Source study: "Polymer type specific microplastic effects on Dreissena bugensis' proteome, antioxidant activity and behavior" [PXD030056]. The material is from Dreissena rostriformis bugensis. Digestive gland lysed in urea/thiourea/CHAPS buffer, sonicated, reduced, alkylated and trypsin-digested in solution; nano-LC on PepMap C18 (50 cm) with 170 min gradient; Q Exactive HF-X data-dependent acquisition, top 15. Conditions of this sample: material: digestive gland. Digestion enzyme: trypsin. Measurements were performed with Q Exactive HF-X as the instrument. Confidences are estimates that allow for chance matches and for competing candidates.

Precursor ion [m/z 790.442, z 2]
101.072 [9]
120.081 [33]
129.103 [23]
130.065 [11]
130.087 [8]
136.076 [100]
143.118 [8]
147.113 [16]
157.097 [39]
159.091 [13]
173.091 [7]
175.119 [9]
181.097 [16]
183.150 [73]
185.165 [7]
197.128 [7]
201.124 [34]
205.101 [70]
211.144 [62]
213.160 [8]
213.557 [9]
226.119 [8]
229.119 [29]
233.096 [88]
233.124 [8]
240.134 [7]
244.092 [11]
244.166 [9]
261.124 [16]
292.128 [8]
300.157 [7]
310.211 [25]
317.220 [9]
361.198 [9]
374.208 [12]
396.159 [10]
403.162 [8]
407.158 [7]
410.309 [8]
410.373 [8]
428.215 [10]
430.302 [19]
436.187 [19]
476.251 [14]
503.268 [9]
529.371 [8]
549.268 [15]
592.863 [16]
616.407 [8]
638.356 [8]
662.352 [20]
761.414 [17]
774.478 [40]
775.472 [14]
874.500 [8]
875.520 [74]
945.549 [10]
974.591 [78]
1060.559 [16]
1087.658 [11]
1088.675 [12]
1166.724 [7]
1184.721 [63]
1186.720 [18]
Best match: TMYPIVTGTSVLGLK, 99%
Elemental formula: C72H122N16O21S
Calculated monoisotopic mass: 1578.8691 Da
Share of listed intensity explained: 65%
Cleavages seen: 11 of 14
Neutral mass: 1578.869 Da
Order not shown by the fragments: T1-M2, G8-T9, G13-L14
Interpreted peaks: {"immonium Y": 136.076, "b(2)": 233.096, "y(10)": 974.591, "y(9)": 875.520, "internal PI-28": 183.150, "a(2)": 205.101, "y(12)": 1184.721, "internal PI": 211.144, "y(8)": 774.478, "internal VT": 201.124, "internal PIV": 310.211, "y(1)-18": 129.103, "y(4)": 430.302, "y(1)": 147.113, "internal YP": 261.124, "y(12)^2+": 592.863, "internal YPI": 374.208, "y(11)": 1087.658, "b(3)": 396.159, "y(3)": 317.220, "y(6)": 616.407, "internal IV": 213.160, "y(5)": 529.371, "y(1)-17": 130.087, "y(12)-18": 1166.724, "internal IV-28": 185.165}